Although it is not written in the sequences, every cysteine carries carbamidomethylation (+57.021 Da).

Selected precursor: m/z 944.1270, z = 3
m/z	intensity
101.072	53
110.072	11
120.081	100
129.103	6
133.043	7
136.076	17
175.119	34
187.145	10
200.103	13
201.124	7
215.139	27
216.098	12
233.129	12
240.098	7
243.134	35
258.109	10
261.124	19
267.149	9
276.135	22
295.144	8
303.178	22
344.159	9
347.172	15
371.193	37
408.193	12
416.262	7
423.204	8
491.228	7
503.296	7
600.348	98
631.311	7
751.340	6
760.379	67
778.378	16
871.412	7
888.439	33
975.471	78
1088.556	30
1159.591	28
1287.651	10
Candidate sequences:
1) LEQPYFSANAQFFQALSQCPSLQR: very high
PTMs: only the fixed ones | Theoretical neutral mass: 2829.3544 Da | Explained intensity: 96% | Backbone bonds with an ion: 15 of 23 | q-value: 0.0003 | Protein match: F-box/LRR-repeat protein 18 (FBXL18, Q96ME1) | Order taken from the database: L1-E2, P4-Y5, S7-F13
Fragment ions:
101.072	53	imm(Q)
110.072	11	none
120.081	100	imm(F)
129.103	6	none
133.043	7	imm(C(cam))
136.076	17	imm(Y)
175.119	34	y1
187.145	10	none
200.103	13	int(AQ)
201.124	7	int(LS)
215.139	27	a2
216.098	12	int(SQ)
233.129	12	int(PY-CO)
240.098	7	int(EQ-H2O)
243.134	35	b2
258.109	10	int(EQ)
261.124	19	int(PY)
267.149	9	int(FF-CO)
276.135	22	int(QF)
295.144	8	int(FF)
303.178	22	y2
344.159	9	int(SANA)
347.172	15	int(AQF)
371.193	37	b3
408.193	12	int(PYF)
416.262	7	y3
423.204	8	int(QFF)
491.228	7	none
503.296	7	y4
600.348	98	y5
631.311	7	b5
751.340	6	none
760.379	67	y6
778.378	16	b6
871.412	7	y7-NH3
888.439	33	y7
975.471	78	y8
1088.556	30	y9
1159.591	28	y10
1287.651	10	y11

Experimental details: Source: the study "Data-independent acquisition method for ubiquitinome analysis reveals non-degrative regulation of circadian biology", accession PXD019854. This one is from Homo sapiens. Sample conditions: strain: U2OS; material: cells; treatment: MG132 (proteasome inhibitor); dose: 10 µM; time: 4 h; medium: DMEM with 10% fetal bovine serum; extract: diGly (K-ε-GG) antibody enrichment; fraction: pool P2. Digestion: trypsin. Spectra were acquired by HCD fragmentation; the instrument was Q Exactive.